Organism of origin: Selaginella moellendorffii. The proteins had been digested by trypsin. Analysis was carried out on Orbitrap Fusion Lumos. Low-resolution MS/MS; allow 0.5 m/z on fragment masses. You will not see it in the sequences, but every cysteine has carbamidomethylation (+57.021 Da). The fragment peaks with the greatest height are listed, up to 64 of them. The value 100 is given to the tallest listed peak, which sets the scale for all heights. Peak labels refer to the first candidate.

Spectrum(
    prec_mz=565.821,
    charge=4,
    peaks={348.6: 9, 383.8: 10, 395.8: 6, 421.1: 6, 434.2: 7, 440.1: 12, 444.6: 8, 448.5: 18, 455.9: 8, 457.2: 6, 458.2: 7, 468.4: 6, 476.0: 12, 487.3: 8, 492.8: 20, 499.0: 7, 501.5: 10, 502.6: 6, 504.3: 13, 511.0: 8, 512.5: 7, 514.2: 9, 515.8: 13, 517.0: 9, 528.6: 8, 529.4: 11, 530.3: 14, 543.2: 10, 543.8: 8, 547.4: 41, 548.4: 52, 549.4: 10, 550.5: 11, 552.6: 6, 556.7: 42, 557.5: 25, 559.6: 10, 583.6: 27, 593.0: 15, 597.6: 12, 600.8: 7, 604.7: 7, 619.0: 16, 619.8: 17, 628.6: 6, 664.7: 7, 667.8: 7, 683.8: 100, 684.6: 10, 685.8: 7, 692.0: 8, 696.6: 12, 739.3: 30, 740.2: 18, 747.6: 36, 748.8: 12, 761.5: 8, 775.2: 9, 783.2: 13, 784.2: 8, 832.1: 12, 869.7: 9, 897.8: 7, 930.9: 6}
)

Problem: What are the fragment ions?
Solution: 583.6 [y10^2+], 619.0 [y11^2+ +A], 683.8 [y12^2+ +E], 747.6 [y13^2+ +Q], 783.2 [y14^2+ +A], 468.4 [b4], 548.4 [b10^2+]

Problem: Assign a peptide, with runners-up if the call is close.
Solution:
1) SKHDLDAQEALRPLIEIALK 98%